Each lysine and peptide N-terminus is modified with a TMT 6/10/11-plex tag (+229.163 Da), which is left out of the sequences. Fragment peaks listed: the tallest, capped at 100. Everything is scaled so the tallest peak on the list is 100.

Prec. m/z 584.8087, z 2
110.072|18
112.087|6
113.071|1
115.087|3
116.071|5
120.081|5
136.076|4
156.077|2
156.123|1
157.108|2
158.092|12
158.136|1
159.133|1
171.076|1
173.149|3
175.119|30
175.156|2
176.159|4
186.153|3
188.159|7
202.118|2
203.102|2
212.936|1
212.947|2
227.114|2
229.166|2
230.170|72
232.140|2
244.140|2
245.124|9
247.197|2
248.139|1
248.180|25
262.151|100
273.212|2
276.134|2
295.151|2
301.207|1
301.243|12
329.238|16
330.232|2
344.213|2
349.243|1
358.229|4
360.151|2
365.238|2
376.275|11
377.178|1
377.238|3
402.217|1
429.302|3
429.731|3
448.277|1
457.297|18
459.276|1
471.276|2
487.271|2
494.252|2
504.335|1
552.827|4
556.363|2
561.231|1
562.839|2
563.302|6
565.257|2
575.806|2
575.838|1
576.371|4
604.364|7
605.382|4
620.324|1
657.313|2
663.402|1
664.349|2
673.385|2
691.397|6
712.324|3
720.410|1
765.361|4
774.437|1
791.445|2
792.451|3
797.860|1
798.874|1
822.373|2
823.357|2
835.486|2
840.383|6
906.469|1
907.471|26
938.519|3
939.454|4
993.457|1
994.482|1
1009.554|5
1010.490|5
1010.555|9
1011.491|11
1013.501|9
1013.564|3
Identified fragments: {"y1": 175.119, "y2": 262.151, "y3": 377.178, "y5": 565.257, "y6": 712.324, "y7": 840.383, "b1": 329.238, "b2": 457.297, "b3": 604.364, "b4": 691.397, "b5": 792.451, "b6": 907.471, "y1-H2O": 157.108, "y1-NH3": 158.092, "y2-H2O": 244.140, "y2-NH3": 245.124, "y3-NH3": 360.151, "y7-H2O": 822.373, "y7-NH3": 823.357, "b4-H2O": 673.385, "b5-H2O": 774.437, "a1": 301.243, "a2": 429.302, "a3": 576.371, "a4": 663.402, "precursor-H2O²⁺": 575.806, "int. QF-CO": 248.139, "int. QF": 276.134, "immonium R-NH3": 112.087, "immonium F": 120.081, "whole tag": 230.170}
Likeliest peptide: VQFSTDSR
Confidence in the match: near certain
Competing matches: none found
Mods: only the fixed ones
Elemental formula: C47[13C]4H82N13[15N]O17
Explained intensity: 61%
Bond coverage: 7 of 7
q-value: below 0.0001
Protein match: Protein unc-45 homolog B (UNC45B, F7AY21)
Position in protein: 130-137
Species: Equus caballus
Order not fixed by the main ion series: none

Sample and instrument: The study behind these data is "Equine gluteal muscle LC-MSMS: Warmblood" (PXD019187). Organism of origin: Equus caballus. Conditions of this sample: strain: Warmblood; material: gluteus medius muscle; mixed groups: myofibrillar myopathy and control horses in one TMT10 set; extract: RIPA buffer protein extract, tryptic peptides. Proteolytic enzyme: trypsin. The peptides were measured on Q Exactive HF.